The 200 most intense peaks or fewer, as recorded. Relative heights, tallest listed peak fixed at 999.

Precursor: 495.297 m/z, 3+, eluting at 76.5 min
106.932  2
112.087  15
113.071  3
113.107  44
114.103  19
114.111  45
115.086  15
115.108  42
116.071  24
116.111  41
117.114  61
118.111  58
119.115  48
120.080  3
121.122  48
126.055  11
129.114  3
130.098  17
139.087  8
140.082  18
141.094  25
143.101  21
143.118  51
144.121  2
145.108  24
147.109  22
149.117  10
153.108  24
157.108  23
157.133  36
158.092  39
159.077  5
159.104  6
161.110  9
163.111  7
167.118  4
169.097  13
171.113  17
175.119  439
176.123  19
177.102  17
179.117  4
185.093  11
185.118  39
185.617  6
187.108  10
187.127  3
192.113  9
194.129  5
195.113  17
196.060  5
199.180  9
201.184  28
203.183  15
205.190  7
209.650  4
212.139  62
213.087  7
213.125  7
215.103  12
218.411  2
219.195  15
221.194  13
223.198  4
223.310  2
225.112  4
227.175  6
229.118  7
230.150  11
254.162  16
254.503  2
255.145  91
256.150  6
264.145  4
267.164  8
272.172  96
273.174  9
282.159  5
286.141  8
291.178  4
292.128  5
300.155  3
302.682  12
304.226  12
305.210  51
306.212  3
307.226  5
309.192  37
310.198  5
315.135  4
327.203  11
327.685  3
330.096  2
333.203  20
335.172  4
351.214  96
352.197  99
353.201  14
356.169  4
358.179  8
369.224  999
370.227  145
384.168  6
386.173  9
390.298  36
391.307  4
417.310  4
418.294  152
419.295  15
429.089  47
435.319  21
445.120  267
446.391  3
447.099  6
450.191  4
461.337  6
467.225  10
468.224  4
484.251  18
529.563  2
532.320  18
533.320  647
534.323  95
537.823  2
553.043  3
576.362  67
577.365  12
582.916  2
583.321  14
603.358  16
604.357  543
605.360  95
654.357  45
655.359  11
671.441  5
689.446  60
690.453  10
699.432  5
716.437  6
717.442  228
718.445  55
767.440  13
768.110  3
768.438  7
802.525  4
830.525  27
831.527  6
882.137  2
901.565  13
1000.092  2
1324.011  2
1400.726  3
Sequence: [iTRAQ8plex]-IDALLAVDPPR [0.99]
Calculated mass: 1482.8713 Da | Cleavages seen: 10 of 10 | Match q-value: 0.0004 | Protein match: Motor neuron and pancreas homeobox 1 (Mnx1, M0R6D8) | Position in protein: 9-19
Fragment assignments: 112.087 -> Imm-R-NH3, 113.107 -> tag reporter, 114.103 -> tag reporter, 114.111 -> tag reporter, 115.108 -> tag reporter, 116.111 -> tag reporter, 117.114 -> tag reporter, 118.111 -> tag reporter, 119.115 -> tag reporter, 121.122 -> tag reporter, 129.114 -> Imm-R, 143.118 -> internal AV-CO, 144.121 -> internal AV-CO M+1, 157.108 -> y1-H2O, 158.092 -> y1-NH3, 167.118 -> internal PP-CO, 171.113 -> internal AV, 175.119 -> y1, 176.123 -> y1 M+1, 185.093 -> internal DP-CO, 185.118 -> y3++, 185.617 -> y3++ M+1, 187.108 -> internal VD-CO, 195.113 -> internal PP, 199.180 -> internal LL-CO, 213.087 -> internal DP, 215.103 -> internal VD, 227.175 -> internal LL, 254.162 -> y2-H2O, 255.145 -> y2-NH3, 256.150 -> y2-NH3 M+1, 272.172 -> y2, 273.174 -> y2 M+1, 286.141 -> internal AVD, 300.155 -> internal DAL, 305.210 -> whole tag, 306.212 -> whole tag M+1, 327.685 -> y6++, 351.214 -> y3-H2O, 352.197 -> y3-NH3, 353.201 -> y3-NH3 M+1, 369.224 -> y3, 370.227 -> y3 M+1, 390.298 -> a1, 391.307 -> a1 M+1, 418.294 -> b1, 419.295 -> b1 M+1, 467.225 -> y4-NH3, 468.224 -> y4-NH3 M+1, 484.251 -> y4, 533.320 -> b2, 534.323 -> b2 M+1, 576.362 -> a3, 577.365 -> a3 M+1, 583.321 -> y5, 604.357 -> b3, 605.360 -> b3 M+1, 654.357 -> y6, 655.359 -> y6 M+1, 689.446 -> a4, 690.453 -> a4 M+1, 699.432 -> b4-H2O, 717.442 -> b4, 718.445 -> b4 M+1, 767.440 -> y7, 768.438 -> y7 M+1, 802.525 -> a5, 830.525 -> b5, 831.527 -> b5 M+1, 901.565 -> b6

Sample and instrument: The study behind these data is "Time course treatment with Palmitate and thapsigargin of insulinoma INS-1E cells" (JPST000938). The sample was prepared from Rattus rattus. The protease used was trypsin. Fragmentation was carried out by HCD, with LTQ Orbitrap Velos as the instrument.